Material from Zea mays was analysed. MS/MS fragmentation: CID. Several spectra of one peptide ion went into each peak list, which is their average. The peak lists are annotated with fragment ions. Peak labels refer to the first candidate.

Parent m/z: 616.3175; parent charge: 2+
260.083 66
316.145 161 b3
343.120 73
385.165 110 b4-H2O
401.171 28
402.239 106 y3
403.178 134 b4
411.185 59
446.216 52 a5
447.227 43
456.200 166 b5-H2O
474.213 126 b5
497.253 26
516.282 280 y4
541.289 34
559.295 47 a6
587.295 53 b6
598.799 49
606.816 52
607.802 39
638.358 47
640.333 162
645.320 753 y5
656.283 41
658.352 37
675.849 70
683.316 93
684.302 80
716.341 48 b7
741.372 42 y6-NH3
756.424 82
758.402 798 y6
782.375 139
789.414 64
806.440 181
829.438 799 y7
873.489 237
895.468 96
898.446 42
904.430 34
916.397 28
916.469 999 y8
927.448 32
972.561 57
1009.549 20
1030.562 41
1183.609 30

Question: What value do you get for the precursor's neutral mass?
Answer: 1230.620 Da, calculated as (m/z − 1.00728) × 2.

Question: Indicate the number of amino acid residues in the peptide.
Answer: Peptide length = 11 residues.

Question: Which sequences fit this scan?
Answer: SDLSAIENQVR
Chance of being right: 99%